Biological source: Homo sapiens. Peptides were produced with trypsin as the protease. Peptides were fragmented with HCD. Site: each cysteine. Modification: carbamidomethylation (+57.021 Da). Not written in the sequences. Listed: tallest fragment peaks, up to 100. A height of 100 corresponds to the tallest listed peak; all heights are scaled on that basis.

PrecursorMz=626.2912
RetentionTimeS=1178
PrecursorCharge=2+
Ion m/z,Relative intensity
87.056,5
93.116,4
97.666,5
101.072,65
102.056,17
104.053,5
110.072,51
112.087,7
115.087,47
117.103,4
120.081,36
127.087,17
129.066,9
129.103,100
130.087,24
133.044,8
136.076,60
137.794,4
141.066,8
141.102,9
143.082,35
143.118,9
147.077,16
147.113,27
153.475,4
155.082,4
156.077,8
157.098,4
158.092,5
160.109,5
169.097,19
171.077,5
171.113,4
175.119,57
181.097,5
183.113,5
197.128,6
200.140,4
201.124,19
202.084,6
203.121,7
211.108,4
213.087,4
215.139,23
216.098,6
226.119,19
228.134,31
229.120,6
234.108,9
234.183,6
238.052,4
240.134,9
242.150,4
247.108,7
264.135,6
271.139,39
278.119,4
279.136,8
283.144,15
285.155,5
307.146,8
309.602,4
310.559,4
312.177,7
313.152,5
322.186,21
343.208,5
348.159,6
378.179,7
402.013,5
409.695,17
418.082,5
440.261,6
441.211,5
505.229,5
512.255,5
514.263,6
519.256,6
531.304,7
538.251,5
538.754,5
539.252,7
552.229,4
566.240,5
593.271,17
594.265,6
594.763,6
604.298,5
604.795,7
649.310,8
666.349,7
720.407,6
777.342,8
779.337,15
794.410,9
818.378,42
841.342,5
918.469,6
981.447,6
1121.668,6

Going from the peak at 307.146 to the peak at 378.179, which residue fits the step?
For a gap of 71.033, the match is alanine (A), with residue mass 71.037.

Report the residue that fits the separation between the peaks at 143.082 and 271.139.
The gap equals 128.057 and corresponds to glutamine (Q), which has a residue mass of 128.059.

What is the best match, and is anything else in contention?
[+43.0058]-VQYPQSQACK
Match probability: 99%

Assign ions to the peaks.
y1-H2O = 129.103 | Imm-Q = 101.072 | Imm-Y = 136.076 | a1 = 115.087 | y7 = 818.378 | b2 = 271.139 | b1 = 143.082 | y1 = 147.113 | y1-NH3 = 130.087 | y5 = 593.271 | y7 2+ = 409.695 | Imm-C(cam) = 133.044 | y2 = 307.146 | y3 = 378.179 | y8 = 981.447 | int(PQS) = 313.152 | int(PQSQ) = 441.211